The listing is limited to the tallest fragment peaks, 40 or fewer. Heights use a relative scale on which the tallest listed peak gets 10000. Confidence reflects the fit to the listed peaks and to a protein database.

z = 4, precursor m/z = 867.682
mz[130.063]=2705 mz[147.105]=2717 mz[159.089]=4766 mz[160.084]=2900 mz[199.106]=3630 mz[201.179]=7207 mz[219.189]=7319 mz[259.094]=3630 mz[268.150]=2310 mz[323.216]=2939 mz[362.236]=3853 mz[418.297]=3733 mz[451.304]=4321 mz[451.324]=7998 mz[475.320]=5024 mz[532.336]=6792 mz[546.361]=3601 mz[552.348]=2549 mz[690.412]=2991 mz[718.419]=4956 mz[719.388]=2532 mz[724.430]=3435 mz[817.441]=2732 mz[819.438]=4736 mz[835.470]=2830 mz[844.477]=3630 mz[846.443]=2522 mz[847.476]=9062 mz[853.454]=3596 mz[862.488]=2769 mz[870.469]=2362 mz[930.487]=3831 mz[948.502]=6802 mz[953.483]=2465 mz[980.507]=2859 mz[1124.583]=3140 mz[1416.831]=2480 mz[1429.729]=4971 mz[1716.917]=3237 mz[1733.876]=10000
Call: [iTRAQ8plex]-GIGWETPELNDEVTVHYVGTLEDGTK[iTRAQ8plex], 90%
Mods: an iTRAQ 8-plex tag on the N-terminus and an iTRAQ 8-plex tag on K26
Formula: C140[13C]14H239N37[15N]2O51
Theoretical neutral mass: 3466.7718 Da
Intensity explained: 34%
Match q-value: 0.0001
Observed mass: 3466.699 Da
Ion assignments: 451.32 y1, 853.45 y5, 362.24 b1, 475.32 b2, 532.34 b3, 718.42 b4, 847.48 b5, 948.50 b6, 930.49 b6-H2O, 159.09 immonium W

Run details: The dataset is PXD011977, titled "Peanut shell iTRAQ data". Organism: Arachis hypogaea. Sample conditions: run type: fraction series; material: shell; extract: high-pH reversed-phase peptide fraction; itraq channels: mixed treatment conditions. enzyme=trypsin. Acquired on TripleTOF 5600.